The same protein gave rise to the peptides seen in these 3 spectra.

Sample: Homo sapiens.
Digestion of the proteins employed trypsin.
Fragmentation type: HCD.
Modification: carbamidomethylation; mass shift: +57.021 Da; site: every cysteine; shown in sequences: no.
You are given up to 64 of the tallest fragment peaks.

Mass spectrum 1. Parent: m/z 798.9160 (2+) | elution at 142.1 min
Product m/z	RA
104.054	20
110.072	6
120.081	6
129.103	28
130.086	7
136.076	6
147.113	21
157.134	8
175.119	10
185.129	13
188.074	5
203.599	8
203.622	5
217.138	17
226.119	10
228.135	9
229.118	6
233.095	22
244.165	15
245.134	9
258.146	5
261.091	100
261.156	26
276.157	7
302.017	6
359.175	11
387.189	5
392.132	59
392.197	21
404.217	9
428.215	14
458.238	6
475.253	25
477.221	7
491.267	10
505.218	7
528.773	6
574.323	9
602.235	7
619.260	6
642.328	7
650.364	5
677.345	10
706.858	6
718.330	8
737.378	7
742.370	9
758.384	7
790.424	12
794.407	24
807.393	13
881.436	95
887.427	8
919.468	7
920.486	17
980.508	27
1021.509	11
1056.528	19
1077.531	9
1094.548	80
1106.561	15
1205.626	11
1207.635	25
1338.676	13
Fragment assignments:
| m/z | ion |
|---|---|
| 147.113 | y1 +K |
| 261.156 | y2 +N |
| 392.197 | y3 +M |
| 491.267 | y4 +V |
| 677.345 | y5 +W |
| 790.424 | y6 +L |
| 919.468 | y7 +E |
| 1056.528 | y8 +H |
| 528.773 | y8(2+) |
| 642.328 | y10(2+) +NI |
| 706.858 | y11(2+) +E |
| 742.370 | y12(2+) +A |
| 185.129 | b2 +LA |
| 428.215 | b4 +EN |
| 807.393 | b7 +IHE |
| 920.486 | b8 +L |
| 1106.561 | b9 +W |
| 1205.626 | b10 +V |
| 129.103 | y1-H2O |
| 130.086 | y1-NH3 |
| 157.134 | a2 |
| 104.054 | immonium M |
| 110.072 | immonium H |
Match: LAENIHELWVMNK (confidence 0.99)
Probable co-eluting peptide: MEMINVSGYVAQEK (2+, m/z 799.88): b2 261.091, y2 276.157, b3 392.132, y3 404.217, y4 475.253, b4 505.218, y5 574.323, b5 619.260, b6 718.330, y7 794.407, y8 881.436, y9 980.508, y10 1094.548, y11 1207.635, y12 1338.676

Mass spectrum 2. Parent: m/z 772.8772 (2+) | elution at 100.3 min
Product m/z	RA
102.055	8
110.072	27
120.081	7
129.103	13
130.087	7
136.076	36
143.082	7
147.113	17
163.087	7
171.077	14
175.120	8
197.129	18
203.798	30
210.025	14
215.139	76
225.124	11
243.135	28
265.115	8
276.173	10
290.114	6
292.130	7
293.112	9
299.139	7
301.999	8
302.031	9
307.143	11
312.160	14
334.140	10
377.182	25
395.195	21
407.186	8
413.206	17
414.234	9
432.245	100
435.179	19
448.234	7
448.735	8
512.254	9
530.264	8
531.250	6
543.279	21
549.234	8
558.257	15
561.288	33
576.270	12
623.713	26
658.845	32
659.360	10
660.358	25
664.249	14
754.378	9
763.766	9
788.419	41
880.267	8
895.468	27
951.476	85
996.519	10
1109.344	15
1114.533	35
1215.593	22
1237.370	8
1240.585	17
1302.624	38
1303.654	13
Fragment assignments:
| m/z | ion |
|---|---|
| 147.113 | y1 +K |
| 432.245 | y4 +PST |
| 561.288 | y5 +E |
| 660.358 | y6 +V |
| 788.419 | y7 +Q |
| 951.476 | y8 +Y |
| 1114.533 | y9 +Y |
| 1215.593 | y10 +T |
| 1302.624 | y11 +S |
| 243.135 | b2 +EL |
| 129.103 | y1-H2O |
| 130.087 | y1-NH3 |
| 414.234 | y4-H2O |
| 543.279 | y5-H2O |
| 225.124 | b2-H2O |
| 312.160 | b3-H2O |
| 413.206 | b4-H2O |
| 576.270 | b5-H2O |
| 102.055 | a1 |
| 215.139 | a2 |
| 292.130 | YQ internal |
| 136.076 | immonium Y |
Match: ELSTYYQVEPSTK (confidence 0.99)

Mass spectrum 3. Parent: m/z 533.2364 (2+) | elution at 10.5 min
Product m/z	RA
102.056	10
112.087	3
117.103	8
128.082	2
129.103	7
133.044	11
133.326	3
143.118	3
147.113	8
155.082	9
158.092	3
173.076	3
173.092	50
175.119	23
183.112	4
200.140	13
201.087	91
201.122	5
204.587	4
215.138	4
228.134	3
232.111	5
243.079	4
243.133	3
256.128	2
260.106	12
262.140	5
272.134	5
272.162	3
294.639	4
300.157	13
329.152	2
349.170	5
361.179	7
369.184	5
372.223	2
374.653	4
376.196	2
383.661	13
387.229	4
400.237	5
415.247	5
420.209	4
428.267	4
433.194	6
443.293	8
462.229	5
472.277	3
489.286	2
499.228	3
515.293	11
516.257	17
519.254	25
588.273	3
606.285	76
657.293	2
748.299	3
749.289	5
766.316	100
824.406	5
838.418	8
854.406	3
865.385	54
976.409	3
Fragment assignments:
| m/z | ion |
|---|---|
| 175.119 | y1 +R |
| 462.229 | y4 +TGE |
| 519.254 | y5 +G |
| 606.285 | y6 +S |
| 766.316 | y7 +C |
| 383.661 | y7(2+) |
| 865.385 | y8 +V |
| 433.194 | y8(2+) |
| 201.087 | b2 +AE |
| 300.157 | b3 +V |
| 158.092 | y1-NH3 |
| 588.273 | y6-H2O |
| 294.639 | y6-H2O(2+) |
| 748.299 | y7-H2O |
| 749.289 | y7-NH3 |
| 374.653 | y7-H2O(2+) |
| 976.409 | y9-H2O |
| 173.092 | a2 |
| 272.162 | a3 |
| 232.111 | VC-CO internal |
| 260.106 | VC internal |
| 102.056 | immonium E |
| 112.087 | immonium R-NH3 |
| 133.044 | immonium C(cam) |
Match: AEVCSGTGER (confidence 0.99)

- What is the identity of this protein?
  Ryanodine receptor 2 (RYR2, Q92736).